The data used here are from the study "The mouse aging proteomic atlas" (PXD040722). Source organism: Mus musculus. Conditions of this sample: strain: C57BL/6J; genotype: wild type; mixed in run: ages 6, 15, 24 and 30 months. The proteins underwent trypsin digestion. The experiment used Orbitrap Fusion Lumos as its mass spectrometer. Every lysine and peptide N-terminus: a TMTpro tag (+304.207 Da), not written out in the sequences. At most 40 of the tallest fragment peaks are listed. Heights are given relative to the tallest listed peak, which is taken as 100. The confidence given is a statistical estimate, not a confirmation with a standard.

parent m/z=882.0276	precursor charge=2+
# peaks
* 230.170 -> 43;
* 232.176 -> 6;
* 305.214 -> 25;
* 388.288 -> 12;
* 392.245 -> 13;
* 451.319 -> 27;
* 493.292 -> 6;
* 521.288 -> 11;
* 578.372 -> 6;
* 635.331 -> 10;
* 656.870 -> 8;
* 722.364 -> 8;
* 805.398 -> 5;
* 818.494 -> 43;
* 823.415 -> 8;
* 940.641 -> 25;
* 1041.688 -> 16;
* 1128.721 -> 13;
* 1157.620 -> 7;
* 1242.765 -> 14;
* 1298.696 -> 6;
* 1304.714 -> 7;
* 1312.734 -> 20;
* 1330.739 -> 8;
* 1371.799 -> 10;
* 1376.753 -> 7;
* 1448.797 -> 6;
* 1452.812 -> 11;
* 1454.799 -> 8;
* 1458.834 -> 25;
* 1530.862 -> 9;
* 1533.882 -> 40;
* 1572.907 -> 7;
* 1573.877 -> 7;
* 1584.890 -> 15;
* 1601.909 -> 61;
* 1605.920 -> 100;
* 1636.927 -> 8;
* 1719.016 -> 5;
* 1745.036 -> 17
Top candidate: SENSTGKK
Confidence in the match: high, 99%
Next best: none in contention
Modified residues: only the fixed ones
Molecular formula: C57[13C]21H134N14[15N]6O24
Calculated mass: 1762.0406 Da
Precursor mass error: -0.0 ppm
Matched intensity: 32%
Protein match: Atypical kinase COQ8A, mitochondrial (Coq8a, Q60936)
Species: Mus musculus
Peaks accounted for: 451.32 is y1; 940.64 is y3; 305.21 is tag ion; 1312.73 is b7; 1041.69 is y4; 1242.77 is y6; 392.25 is b1; 1128.72 is y5; 521.29 is b2; 635.33 is b3; 1371.80 is y7; 656.87 is b7^2; 823.42 is b5; 722.36 is b4; 493.29 is a2; 805.40 is b5-18